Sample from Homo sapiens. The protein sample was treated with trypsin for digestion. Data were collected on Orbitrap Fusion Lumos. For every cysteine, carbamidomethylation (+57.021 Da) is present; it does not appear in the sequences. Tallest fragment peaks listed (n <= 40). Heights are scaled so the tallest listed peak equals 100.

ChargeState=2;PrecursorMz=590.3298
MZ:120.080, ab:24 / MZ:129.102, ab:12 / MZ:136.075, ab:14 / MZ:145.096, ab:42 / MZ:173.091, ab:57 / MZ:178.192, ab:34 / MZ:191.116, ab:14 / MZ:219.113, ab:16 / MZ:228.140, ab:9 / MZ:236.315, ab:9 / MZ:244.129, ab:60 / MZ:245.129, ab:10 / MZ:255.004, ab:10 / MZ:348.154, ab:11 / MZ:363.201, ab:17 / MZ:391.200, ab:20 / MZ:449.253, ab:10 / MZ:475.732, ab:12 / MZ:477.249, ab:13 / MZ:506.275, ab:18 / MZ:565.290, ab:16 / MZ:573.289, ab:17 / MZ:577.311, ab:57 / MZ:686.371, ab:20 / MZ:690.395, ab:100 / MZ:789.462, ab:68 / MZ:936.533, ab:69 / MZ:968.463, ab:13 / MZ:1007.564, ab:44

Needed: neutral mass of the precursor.
With 1.00728 as the proton mass, (m/z − 1.00728) × 2 = 1178.645 Da.

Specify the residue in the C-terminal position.
R = arginine.

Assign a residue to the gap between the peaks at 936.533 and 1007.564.
The spacing comes out at 71.031. That corresponds to alanine (A), residue mass 71.037.

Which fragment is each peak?
imm. F (120.080), a2 (145.096), b2 (173.091), internal-AF-CO (191.116), internal-AF (219.113), b3 (244.129), internal-ML (245.129), a4 (363.201), b4 (391.200), y4 (506.275), y5 (577.311), y6 (690.395), y7 (789.462), y8 (936.533), y9 (1007.564)

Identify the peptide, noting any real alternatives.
{"TAAFVLAMLSR": "very high"}

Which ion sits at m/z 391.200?
It is b4 at m/z 391.200: the first 4 residues (TAAF), charge 1+.

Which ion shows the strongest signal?
It is y6 at m/z 690.395: the last 6 residues (LAMLSR), charge 1+.

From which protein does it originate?
ATP-dependent RNA helicase DDX19A (DDX19A, Q9NUU7), residues 144 to 154; it is shared, with other genes numbering 1.